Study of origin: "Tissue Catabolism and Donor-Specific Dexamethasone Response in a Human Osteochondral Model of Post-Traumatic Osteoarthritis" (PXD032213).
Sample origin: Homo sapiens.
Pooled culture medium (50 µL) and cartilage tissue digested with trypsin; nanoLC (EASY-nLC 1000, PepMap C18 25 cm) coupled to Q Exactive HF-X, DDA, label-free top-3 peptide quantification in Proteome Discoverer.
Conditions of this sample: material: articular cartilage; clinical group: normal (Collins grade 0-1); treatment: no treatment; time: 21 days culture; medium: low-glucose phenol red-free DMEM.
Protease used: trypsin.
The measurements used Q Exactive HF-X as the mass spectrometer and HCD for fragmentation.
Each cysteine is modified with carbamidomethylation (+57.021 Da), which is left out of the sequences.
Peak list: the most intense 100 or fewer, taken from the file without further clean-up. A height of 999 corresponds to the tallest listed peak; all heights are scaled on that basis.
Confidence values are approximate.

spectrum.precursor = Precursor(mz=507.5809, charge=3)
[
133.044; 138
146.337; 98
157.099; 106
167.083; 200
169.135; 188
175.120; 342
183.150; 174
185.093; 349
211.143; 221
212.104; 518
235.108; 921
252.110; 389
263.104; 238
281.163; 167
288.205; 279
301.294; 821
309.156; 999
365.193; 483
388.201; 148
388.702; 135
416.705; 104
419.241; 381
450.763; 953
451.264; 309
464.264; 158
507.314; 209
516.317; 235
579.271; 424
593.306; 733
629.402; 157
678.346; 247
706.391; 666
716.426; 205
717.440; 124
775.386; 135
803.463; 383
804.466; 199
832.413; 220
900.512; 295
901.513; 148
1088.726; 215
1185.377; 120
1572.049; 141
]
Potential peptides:
1) DFEPSLGPVCPFR 99%
PTMs: only the fixed ones | Molecular formula: C69H101N17O20S | Theoretical neutral mass: 1519.7129 Da | Explained intensity: 25% | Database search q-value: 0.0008 | Source protein: Decorin (DCN, P07585) | Protein positions: 45-57 | Protein's organism: Homo sapiens | Neutral mass: 1519.721 Da | Stretches of unproven order: D1-F2, E3-L6, P11-F12
Fragment ions: 175.120 = y1, 419.241 = y3, 579.271 = y4, 678.346 = y5, 775.386 = y6, 388.201 = y6 2+, 832.413 = y7, 416.705 = y7 2+, 263.104 = b2, 235.108 = a2, 133.044 = immonium C(cam), 388.702 = y6 2+ 13C